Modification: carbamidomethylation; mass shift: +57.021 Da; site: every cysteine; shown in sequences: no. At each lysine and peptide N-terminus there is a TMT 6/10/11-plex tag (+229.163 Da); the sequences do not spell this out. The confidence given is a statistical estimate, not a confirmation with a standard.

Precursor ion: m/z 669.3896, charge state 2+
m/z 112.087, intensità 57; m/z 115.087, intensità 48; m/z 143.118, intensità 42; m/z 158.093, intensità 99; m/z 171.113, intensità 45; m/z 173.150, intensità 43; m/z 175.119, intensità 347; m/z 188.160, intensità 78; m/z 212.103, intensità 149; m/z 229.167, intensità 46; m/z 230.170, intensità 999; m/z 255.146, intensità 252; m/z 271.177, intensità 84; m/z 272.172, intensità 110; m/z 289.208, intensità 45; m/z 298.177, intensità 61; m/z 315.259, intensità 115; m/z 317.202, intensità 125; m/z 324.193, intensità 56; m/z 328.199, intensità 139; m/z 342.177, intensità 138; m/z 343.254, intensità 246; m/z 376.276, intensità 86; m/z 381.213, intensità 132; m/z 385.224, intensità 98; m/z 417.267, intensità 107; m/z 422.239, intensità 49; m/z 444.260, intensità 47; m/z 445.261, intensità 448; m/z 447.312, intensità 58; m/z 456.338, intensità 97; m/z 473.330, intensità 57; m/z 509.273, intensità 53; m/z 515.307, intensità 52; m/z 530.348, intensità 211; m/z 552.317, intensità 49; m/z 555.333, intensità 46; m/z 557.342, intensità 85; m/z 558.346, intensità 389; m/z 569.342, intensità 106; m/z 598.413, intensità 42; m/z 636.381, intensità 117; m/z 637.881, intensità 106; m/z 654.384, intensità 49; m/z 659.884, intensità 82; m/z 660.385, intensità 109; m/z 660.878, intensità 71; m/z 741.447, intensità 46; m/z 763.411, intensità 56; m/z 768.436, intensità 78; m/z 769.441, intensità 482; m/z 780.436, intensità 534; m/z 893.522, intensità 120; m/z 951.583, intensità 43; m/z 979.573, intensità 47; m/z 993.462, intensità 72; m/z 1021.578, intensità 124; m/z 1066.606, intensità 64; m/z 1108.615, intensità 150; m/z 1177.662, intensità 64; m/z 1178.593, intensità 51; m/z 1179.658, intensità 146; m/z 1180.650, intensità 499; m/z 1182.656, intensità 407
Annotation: 175.119 [y1 +R], 272.172 [y2 +P], 569.342 [y5 +PLS], 780.436 [y7 +PN], 893.522 [y8 +I], 1021.578 [y9 +Q], 317.202 [b1 +S], 445.261 [b2 +Q], 558.346 [b3 +I], 769.441 [b5 +PN], 979.573 [b7 +PL], 1066.606 [b8 +S], 158.093 [y1-NH3], 255.146 [y2-NH3], 342.177 [y3-NH3], 552.317 [y5-NH3], 763.411 [y7-NH3], 289.208 [a1], 417.267 [a2], 530.348 [a3], 741.447 [a5], 951.583 [a7], 660.385 [parent-H2O²⁺], 660.878 [parent-NH3²⁺], 212.103 [internal PN], 298.177 [internal PLS], 422.239 [internal IPNP], 509.273 [internal PNPLS], 112.087 [R-NH3 immonium], 230.170 [whole tag]
Best hit: SQIPNPLSPR [99%]
Molecular formula: C56[13C]4H101N16[15N]O17 | Theoretical neutral mass: 1336.7666 Da | Mass error: -1.5 ppm | Share of listed intensity explained: 61% | Cleavages seen: 7 of 9 | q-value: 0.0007 | Protein: MoxR protein-like (Synpcc7942_1879, Q31M10) | Order not fixed by the main ion series: P4-N5, P6-L7

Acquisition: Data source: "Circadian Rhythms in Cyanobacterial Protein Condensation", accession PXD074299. The sample under study is from Synechococcus elongatus PCC 7942 = FACHB-805. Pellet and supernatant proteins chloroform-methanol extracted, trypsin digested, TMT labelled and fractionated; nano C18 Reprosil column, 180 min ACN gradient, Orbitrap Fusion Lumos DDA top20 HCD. Proteins were subjected to digestion with trypsin. MS instrument: Orbitrap Fusion Lumos | fragmentation: HCD.